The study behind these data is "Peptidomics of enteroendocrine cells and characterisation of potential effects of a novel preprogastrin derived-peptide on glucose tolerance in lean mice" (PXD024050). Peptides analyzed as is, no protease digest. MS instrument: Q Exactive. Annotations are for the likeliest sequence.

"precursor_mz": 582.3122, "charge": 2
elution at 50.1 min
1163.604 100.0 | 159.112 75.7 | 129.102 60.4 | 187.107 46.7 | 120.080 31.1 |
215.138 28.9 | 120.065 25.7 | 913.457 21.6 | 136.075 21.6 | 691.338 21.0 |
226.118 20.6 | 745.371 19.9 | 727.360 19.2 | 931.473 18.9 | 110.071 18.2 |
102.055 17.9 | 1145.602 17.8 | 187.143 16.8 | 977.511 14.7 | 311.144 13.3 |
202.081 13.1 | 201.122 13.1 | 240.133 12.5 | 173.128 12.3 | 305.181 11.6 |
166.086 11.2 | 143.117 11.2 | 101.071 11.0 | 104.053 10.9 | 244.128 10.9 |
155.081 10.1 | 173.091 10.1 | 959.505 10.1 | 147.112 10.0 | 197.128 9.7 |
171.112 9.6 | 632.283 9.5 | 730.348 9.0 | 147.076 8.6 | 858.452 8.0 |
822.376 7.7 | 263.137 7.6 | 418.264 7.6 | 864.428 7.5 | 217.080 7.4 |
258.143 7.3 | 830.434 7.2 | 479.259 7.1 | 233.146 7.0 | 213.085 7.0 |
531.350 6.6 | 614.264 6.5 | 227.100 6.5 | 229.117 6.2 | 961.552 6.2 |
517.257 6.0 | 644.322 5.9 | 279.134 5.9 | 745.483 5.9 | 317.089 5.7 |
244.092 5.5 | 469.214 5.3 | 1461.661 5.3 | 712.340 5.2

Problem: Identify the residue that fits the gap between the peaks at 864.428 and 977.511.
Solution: Delta = 113.083; match: leucine or isoleucine (L/I) (residue mass 113.084).

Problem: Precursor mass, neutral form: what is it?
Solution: First m/z − 1.00728, then × 2: 1162.610 Da.

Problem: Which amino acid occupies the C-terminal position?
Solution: Threonine, i.e. T.

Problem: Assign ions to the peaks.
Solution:
ion	m/z
y1	120.065
y2	233.146
y8	864.428
y9	977.511
b2	187.107
b9	931.473
y1-H2O	102.055
y2-H2O	215.138
y9-H2O	959.505
b9-H2O	913.457
a2	159.112
prec	1163.604

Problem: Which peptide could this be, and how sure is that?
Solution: SVIDKASETLT
Probability: 0.99

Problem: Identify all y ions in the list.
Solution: y1, y2, y8 and y9.